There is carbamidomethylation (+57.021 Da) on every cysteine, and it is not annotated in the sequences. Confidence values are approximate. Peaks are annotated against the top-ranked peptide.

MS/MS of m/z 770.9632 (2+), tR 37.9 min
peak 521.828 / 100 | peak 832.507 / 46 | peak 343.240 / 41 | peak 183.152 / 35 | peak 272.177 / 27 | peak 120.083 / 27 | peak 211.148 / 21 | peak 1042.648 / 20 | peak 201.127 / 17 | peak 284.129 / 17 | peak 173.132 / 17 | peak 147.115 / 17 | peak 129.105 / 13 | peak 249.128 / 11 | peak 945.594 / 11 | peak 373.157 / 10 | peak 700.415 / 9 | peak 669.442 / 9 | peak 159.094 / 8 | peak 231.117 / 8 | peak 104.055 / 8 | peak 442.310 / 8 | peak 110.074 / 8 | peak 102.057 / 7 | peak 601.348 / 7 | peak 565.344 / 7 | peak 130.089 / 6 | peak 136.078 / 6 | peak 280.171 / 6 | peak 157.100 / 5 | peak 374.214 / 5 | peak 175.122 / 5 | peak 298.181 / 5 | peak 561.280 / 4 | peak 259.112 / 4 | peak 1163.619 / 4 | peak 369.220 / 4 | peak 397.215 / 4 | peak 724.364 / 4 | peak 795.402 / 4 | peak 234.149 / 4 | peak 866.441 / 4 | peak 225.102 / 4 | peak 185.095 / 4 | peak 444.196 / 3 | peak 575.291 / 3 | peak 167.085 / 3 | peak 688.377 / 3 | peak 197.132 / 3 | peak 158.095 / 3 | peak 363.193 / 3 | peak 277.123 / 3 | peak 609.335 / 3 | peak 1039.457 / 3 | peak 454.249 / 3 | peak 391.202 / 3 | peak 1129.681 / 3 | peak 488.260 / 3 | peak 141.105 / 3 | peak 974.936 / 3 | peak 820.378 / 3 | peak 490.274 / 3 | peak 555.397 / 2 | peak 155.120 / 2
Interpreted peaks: y1 = 147.115 | y3 = 343.240 | y4 = 442.310 | y5 = 555.397 | y6 = 669.442 | y7 = 832.507 | y8 = 945.594 | y9 = 1042.648 | y9++ = 521.828 | y10 = 1129.681 | y10++ = 565.344 | y1-H2O = 129.105 | y1-NH3 = 130.089 | int(SP-CO) = 157.100 | int(SP-H2O) = 167.085 | int(LS-CO) = 173.132 | int(PI-CO) = 183.152 | int(SP) = 185.095 | int(VP) = 197.132 | int(LS) = 201.127 | int(PI) = 211.148 | int(LSP-H2O) = 280.171 | int(LSP) = 298.181 | int(PIY) = 374.214 | int(IYN) = 391.202 | int(PIYN) = 488.260 | int(YNLV) = 490.274 | int(PIYNL) = 601.348 | int(PIYNLV) = 700.415 | Y immonium = 136.078
Ranked matches: {"[Acetyl]-QKLSPIYNLVPVK": "98%"}
Monoisotopic mass: 1539.9025 Da
Mass error: +6.1 ppm
Share of listed intensity explained: 67%
Cleavages seen: 9 of 12
Taxon: Homo sapiens
Precursor neutral mass: 1539.912 Da
Stretches of unproven order: Q1-L3, P11-V12

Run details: Derived from Homo sapiens. Precursor fragmentation: HCD.